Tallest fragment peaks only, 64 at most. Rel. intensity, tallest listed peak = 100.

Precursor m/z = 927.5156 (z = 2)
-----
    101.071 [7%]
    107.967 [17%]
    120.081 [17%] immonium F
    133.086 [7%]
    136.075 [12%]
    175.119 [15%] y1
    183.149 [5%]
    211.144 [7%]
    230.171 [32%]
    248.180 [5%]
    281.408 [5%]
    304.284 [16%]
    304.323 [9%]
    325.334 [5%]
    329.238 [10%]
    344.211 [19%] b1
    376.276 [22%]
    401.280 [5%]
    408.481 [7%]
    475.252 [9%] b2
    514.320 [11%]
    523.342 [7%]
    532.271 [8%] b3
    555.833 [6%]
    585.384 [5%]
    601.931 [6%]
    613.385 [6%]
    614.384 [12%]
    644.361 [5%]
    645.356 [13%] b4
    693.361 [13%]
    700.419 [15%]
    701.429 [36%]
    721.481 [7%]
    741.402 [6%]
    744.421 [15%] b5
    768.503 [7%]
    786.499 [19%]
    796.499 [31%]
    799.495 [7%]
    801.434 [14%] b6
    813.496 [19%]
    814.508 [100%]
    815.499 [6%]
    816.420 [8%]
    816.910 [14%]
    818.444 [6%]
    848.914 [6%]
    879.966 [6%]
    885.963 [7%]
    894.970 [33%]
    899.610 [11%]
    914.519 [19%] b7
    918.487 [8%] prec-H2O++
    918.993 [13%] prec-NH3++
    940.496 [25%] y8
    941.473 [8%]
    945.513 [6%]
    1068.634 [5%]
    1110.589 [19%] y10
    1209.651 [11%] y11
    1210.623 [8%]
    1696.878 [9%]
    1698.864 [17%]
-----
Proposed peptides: {"(tmt)-NMGLVGIPVSTFFSR": "near certain, 99%"}
Formula: C82[13C]4H137N20[15N]O22S | Error: +5.1 ppm | Bond coverage: 8 of 14 | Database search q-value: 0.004 | Organism: Rattus norvegicus | Order not fixed by the main ion series: P8-S14

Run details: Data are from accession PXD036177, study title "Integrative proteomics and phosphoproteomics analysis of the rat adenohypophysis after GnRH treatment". Sample source (organism): Rattus norvegicus. Recorded for this sample: material: adenohypophysis; multiplexed conditions: negative control and GnRH (gonadorelin) treated. Proteolysis was carried out with trypsin. Instrument: Q Exactive HF (fragmentation by HCD).